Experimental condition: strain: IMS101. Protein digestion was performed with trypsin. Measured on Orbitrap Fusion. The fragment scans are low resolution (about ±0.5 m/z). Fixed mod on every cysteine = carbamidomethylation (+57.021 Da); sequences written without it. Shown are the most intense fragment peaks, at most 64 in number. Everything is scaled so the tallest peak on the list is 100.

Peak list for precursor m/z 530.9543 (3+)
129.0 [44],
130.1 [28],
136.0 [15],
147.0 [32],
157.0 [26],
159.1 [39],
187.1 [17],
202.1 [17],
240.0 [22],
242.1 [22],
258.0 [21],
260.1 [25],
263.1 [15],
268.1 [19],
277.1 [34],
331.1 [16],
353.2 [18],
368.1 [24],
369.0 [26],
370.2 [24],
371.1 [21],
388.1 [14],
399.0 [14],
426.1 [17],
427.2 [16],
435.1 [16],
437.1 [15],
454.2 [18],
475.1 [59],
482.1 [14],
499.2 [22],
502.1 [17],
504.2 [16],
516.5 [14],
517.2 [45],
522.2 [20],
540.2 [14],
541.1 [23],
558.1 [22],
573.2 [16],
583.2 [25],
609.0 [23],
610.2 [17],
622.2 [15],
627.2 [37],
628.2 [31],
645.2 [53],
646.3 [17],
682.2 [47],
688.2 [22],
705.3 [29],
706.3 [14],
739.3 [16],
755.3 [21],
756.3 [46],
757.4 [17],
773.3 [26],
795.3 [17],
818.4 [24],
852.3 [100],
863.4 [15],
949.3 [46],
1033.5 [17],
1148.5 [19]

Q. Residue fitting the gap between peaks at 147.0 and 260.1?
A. The distance between the peaks is 113.1, which fits the residue mass of leucine or isoleucine (L/I), 113.1.

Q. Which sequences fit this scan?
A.
1. NSLKDFLQQEQLK - near certain

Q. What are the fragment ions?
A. 147.0 (y1), 260.1 (y2), 388.1 (y3), 517.2 (y4), 645.2 (y5), 773.3 (y6), 1033.5 (y8), 1148.5 (y9), 739.3 (y12^2+), 202.1 (b2), 558.1 (b5), 705.3 (b6), 353.2 (b6^2+), 818.4 (b7), 129.0 (y1-18), 242.1 (y2-18), 499.2 (y4-18), 540.2 (b5-18), 426.1 (b4-17 or y10^3+), 646.3 (y5 isotope), 706.3 (b6 isotope)

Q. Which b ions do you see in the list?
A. b2, b5, b6 and b7.

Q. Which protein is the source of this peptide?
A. Threonine--tRNA ligase (thrS, Q115S7), residues 235 to 247.

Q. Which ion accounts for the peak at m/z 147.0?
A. The signal at m/z 147.0 is annotated y1: the last residue (K), charge 1+.